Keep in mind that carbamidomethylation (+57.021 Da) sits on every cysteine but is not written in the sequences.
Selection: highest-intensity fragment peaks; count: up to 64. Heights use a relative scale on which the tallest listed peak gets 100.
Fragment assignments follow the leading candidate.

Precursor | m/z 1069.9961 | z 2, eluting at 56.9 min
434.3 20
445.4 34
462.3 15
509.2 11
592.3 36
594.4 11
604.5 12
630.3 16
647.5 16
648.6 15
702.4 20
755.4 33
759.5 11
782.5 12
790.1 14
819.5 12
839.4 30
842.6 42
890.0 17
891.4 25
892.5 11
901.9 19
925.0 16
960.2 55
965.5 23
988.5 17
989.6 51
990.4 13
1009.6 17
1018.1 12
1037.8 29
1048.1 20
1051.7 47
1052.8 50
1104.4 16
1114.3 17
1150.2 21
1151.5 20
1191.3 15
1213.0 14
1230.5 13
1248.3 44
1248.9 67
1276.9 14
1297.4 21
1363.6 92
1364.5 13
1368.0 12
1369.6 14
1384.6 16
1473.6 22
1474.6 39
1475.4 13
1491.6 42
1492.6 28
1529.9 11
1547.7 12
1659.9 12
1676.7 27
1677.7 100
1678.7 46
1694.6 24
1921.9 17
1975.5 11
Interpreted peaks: 445.4 = y4; 592.3 = y5 +F; 755.4 = y6 +Y; 842.6 = y7 +S; 989.6 = y8 +F; 1104.4 = y9 +D; 1191.3 = y10 +S; 1248.3 = y11 +G; 1363.6 = y12 +D; 1491.6 = y13 +Q; 1677.7 = y14 +W; 839.4 = y14++; 960.2 = y17++ +AGI; 988.5 = y18++ +G; 462.3 = b5; 891.4 = b8 +WQD; 1150.2 = b11 +GSD; 1297.4 = b12 +F; 1384.6 = b13 +S; 1547.7 = b14 +Y; 1694.6 = b15 +F; 1921.9 = b17 +VQ; 1230.5 = y11-H2O; 1473.6 = y13-H2O; 1474.6 = y13-NH3; 630.3 = b6-H2O; 1676.7 = b15-H2O; 434.3 = a5; 892.5 = b8 isotope; 1364.5 = y12 isotope; 1492.6 = y13 isotope; 1678.7 = y14 isotope
Assignment: YGAGIWQDGSDFSYFVQAK, probability 0.99
Modifications: none; Mass error: +1.5 ppm; Explained intensity: 62%; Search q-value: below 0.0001; Stretches of unproven order: A3-I5, V16-Q17, A18-K19

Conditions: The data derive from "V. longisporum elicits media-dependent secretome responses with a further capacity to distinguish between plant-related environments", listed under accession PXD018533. organism=Verticillium longisporum. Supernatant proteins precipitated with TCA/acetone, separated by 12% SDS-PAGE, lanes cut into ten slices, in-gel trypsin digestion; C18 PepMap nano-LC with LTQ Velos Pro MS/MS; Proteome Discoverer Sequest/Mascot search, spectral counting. Conditions of this sample: strain: Vl43; material: culture supernatant (exoproteome); medium: simulated xylem medium; time: 4 days in test medium after 4 days pre-culture. The enzyme used for digestion was trypsin. Acquired on LTQ Orbitrap Velos with CID. Low-resolution MS/MS; allow 0.5 m/z on fragment masses.